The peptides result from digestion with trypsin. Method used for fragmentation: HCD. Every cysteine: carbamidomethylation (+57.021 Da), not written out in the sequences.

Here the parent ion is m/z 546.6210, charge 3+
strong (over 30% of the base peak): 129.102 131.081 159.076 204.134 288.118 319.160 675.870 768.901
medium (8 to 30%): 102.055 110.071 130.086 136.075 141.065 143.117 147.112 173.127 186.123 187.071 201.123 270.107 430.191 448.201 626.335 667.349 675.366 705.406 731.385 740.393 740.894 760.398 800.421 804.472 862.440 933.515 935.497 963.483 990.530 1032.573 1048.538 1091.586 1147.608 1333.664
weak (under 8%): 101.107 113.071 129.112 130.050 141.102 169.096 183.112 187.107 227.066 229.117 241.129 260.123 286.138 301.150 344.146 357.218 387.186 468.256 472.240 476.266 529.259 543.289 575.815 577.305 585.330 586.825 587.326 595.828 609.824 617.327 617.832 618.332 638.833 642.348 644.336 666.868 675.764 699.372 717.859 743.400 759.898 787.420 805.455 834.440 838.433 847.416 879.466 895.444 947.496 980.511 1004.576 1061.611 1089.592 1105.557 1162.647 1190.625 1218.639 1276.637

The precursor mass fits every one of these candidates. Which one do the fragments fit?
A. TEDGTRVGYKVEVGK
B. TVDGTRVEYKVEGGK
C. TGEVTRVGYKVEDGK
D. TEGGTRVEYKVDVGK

Candidate C: TGEVTRVGYKVEDGK. A count of matched b and y ions gives 4 for A, 6 for B, 22 for C and 6 for D.

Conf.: secure, 99%
What each peak is: 204.134 -> y2; 129.102 -> y1-H2O; 159.076 -> b2; 768.901 -> y14++; 675.870 -> y12++; 131.081 -> a2; 288.118 -> b3; 319.160 -> y3; 740.894 -> y13++ M+1; 102.055 -> imm. E; 448.201 -> y4; 740.393 -> y13++; 626.335 -> y11++; 187.071 -> GE internal; 430.191 -> y4-H2O; 130.086 -> y1-NH3; 186.123 -> y2-H2O; 136.075 -> imm. Y; 147.112 -> y1; 173.127 -> VT-CO internal; 201.123 -> VT internal; 760.398 -> y14-NH3++; 667.349 -> y12-NH3++; 270.107 -> b3-H2O; 963.483 -> b9; 675.366 -> y6; 935.497 -> a9; 800.421 -> b8; 731.385 -> y13-H2O++; 141.065 -> b2-H2O; 1091.586 -> b10; 644.336 -> b6; 759.898 -> y14-H2O++; 187.107 -> y2-NH3; 183.112 -> VT-H2O internal; 229.117 -> EV internal; 301.150 -> y3-H2O; 895.444 -> y8; 666.868 -> y12-H2O++; 595.828 -> b11++; 101.107 -> imm. K; 587.326 -> b11-H2O++ M+1; 344.146 -> VED internal; 472.240 -> KVED internal; 586.825 -> b11-H2O++; 387.186 -> b4; 617.832 -> y11-H2O++ M+1; 575.815 -> y10++; 529.259 -> y5-H2O; 717.859 -> b13++; 260.123 -> a3; 743.400 -> b7; 838.433 -> y7; 617.327 -> y11-H2O++; 286.138 -> GEV internal; 129.112 -> imm. R